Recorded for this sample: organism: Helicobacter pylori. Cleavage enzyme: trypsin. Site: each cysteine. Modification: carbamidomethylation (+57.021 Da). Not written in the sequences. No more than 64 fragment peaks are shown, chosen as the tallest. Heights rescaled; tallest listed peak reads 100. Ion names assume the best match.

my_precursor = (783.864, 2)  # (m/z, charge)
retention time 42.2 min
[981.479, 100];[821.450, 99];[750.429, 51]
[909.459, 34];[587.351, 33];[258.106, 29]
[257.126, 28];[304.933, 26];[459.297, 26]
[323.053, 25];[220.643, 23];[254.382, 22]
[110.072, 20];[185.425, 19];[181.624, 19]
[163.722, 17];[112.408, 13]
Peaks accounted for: y4+ (459.297), y5+ +Q (587.351), y6+ +Y (750.429), y7+ +A (821.450), y8+ +C (981.479), internal QQ (257.126), internal EQ (258.106)
Sequence: EAEQQCAYQALQK (prob. 0.90)
Molecular formula: C65H103N19O24S
Monoisotopic mass: 1565.7144 Da
Intensity explained: 63%
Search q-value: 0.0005
Taxon: Helicobacter pylori
Order not shown by the fragments: E1-Q5, A10-K13